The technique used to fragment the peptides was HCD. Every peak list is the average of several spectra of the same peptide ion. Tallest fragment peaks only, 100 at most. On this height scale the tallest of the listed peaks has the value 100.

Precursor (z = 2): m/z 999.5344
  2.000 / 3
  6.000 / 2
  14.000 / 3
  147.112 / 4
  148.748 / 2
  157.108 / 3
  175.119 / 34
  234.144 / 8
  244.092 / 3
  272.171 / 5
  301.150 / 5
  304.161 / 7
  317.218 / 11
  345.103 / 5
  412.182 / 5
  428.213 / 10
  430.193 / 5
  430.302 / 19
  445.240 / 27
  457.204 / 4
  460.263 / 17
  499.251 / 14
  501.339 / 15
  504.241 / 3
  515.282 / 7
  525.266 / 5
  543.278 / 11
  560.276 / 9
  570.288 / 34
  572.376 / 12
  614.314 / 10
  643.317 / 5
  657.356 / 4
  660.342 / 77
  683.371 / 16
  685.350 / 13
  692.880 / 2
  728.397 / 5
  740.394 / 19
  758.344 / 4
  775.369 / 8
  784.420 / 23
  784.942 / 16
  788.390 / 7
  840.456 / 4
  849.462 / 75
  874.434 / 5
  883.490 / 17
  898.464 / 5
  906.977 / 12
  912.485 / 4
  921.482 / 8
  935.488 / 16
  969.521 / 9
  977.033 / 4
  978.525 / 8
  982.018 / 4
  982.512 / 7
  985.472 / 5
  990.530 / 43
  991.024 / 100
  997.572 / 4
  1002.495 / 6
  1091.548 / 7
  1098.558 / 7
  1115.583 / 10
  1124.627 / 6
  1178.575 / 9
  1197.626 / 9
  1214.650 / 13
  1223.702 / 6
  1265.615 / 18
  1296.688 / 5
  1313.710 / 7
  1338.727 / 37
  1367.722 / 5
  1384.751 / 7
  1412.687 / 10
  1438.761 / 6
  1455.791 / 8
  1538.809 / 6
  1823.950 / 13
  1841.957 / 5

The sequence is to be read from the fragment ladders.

A precursor at m/z 999.5344 with charge 2+ means a neutral mass of 1997.054 Da.

Reading from the C-terminal end, the y series starts at water plus a proton (19.018):
y1 175.119: +156.101 = R
y2 304.161: +129.042 = E
y3 460.263: +156.102 = R
y5 660.342: +200.079 = possibly A + E, or C + P (order not shown)
y6 775.369: +115.027 = D
y7 874.434: +99.065 = V
y8 1002.495: +128.061 = Q
y9 1115.583: +113.088 = L/I
y10 1214.650: +99.067 = V
y11 1313.710: +99.060 = V
y12 1384.751: +71.041 = A
y13 1455.791: +71.040 = A
Subtracting the last y ion from MH+: 542.27 = a stretch that the mass alone does not identify

The b ladder begins at 1.007 (a proton) and is read from the N-terminus:
b? 301.150: +300.143 = a stretch that the mass alone does not identify
b? 430.193: +129.043 = E
b? 543.278: +113.085 = L/I
b? 614.314: +71.036 = A
b? 685.350: +71.036 = A
b? 784.420: +99.070 = V
b? 883.490: +99.070 = V
b? 1124.627: +241.137 = possibly L/I + Q (order not shown)
b? 1223.702: +99.075 = V
b? 1338.727: +115.025 = D
b? 1538.809: +200.082 = possibly A + E (order not shown)
b? 1823.950: +285.141 = possibly E + R, or V + W (order not shown)
Subtract the last b ion from the whole peptide (MH+, less water): 156.10 = R

From these steps alone: <300.143>ELAAVVLQVD<200.082>RER. Read L as L or I.

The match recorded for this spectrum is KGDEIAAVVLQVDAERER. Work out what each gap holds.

- KGD: calculated 300.143, observed 300.143
- AE: calculated 200.080, observed 200.082
Peptide mass: 1997.054 Da (calculated).

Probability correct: 0.99
Labelled peaks: 157.108 y1-H2O, 175.119 y1, 301.150 b3, 304.161 y2, 412.182 b4-H2O, 430.193 b4, 460.263 y3, 515.282 a5, 525.266 b5-H2O, 543.278 b5, 614.314 b6, 643.317 y5-NH3, 657.356 y11²⁺, 660.342 y5, 685.350 b7, 692.880 y12²⁺, 728.397 y13²⁺, 758.344 y6-NH3, 775.369 y6, 784.420 b8, 784.942 y14²⁺, 840.456 y15-H2O²⁺, 849.462 y15²⁺, 874.434 y7, 883.490 b9, 898.464 y16-NH3²⁺, 906.977 y16²⁺, 912.485 b17²⁺, 935.488 y17²⁺, 985.472 y8-NH3, 990.530 precursor-H2O²⁺, 991.024 precursor-NH3²⁺, 1002.495 y8, 1098.558 y9-NH3, 1115.583 y9, 1124.627 b11, 1197.626 y10-NH3, 1214.650 y10, 1223.702 b12, 1296.688 y11-NH3, 1313.710 y11, 1338.727 b13, 1367.722 y12-NH3, 1384.751 y12, 1438.761 y13-NH3, 1455.791 y13, 1538.809 b15, 1823.950 b17